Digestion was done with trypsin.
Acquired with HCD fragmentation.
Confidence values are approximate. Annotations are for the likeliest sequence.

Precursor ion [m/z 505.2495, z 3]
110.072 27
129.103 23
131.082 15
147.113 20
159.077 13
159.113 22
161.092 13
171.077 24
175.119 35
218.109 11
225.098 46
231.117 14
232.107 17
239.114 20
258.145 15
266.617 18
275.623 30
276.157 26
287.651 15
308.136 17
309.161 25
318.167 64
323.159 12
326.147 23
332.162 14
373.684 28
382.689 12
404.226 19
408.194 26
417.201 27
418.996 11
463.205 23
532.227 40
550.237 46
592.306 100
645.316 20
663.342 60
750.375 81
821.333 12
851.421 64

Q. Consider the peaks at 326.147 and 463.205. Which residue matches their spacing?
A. They sit 137.058 apart, and that matches histidine (H) (residue mass 137.059).

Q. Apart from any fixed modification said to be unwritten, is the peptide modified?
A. No, nothing to report.

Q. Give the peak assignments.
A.
110.072 imm H
131.082 internal SA-CO
159.077 internal SA
175.119 y1
225.098 b2
232.107 b4²⁺
239.114 internal HT
266.617 b5-H2O²⁺
275.623 b5²⁺
287.651 y5-H2O²⁺
308.136 b3-H2O
323.159 b6-H2O²⁺
326.147 b3
332.162 b6²⁺
373.684 b7-H2O²⁺
382.689 b7²⁺
404.226 y3
417.201 b8-H2O²⁺
463.205 b4
532.227 b5-H2O
550.237 b5
592.306 y5
663.342 y6
750.375 y7
851.421 y8

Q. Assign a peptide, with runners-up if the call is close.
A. SHTHSITSASTQTR
Est. probability: 99%

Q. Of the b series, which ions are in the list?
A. b2, b3, b4, b5, b6 and b7.

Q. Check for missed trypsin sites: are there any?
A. None were missed.